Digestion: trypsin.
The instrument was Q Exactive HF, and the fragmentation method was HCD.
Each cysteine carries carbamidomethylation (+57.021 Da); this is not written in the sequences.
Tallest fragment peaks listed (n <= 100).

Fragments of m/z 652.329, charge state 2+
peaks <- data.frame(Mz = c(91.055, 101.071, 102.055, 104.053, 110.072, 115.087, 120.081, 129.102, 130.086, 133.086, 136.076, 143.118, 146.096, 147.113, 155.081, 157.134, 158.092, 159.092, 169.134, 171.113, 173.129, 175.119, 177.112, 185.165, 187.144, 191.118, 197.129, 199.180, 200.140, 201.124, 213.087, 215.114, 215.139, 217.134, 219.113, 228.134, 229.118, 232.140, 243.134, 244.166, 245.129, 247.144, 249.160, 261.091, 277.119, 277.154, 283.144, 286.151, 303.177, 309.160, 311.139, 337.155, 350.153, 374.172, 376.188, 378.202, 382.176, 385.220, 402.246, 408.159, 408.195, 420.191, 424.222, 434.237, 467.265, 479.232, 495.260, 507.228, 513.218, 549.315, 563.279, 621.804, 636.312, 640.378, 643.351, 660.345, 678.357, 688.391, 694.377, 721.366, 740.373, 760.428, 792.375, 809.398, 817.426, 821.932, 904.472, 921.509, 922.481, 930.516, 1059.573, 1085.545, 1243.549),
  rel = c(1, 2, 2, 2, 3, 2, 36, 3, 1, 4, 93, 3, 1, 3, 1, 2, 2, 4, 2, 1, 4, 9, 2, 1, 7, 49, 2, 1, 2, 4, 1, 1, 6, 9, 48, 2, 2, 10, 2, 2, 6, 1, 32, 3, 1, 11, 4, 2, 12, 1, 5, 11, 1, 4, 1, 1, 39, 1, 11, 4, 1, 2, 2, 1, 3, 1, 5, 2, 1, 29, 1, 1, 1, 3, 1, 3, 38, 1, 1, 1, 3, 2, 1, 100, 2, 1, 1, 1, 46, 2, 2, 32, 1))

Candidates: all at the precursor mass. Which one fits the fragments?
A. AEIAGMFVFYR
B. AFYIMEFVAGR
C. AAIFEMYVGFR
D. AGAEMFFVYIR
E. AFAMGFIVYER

The answer is AFYIMEFVAGR, option B.

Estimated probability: 99%
Marked peaks:
102.055: Imm-E
104.053: Imm-M
120.081: Imm-F
136.076: Imm-Y
143.118: int(VA-28)
158.092: y1-17
171.113: int(VA)
175.119: y1
191.118: a2
215.114: y2-17
219.113: b2
228.134: int(VAG)
232.140: y2
247.144: int(FV)
249.160: int(YI-28)
261.091: int(ME)
277.119: int(EF)
277.154: int(YI)
283.144: int(FY-28)
286.151: y3-17
303.177: y3
311.139: int(FY)
374.172: int(IME)
376.188: int(EFV)
382.176: b3
385.220: y4-17
402.246: y4
408.159: int(MEF)
408.195: int(YIM)
424.222: int(FYI)
467.265: a4
495.260: b4
507.228: int(MEFV)
549.315: y5
660.345: y6-18
678.357: y6
792.375: y7-17
809.398: y7
904.472: y8-18
922.481: y8
1085.545: y9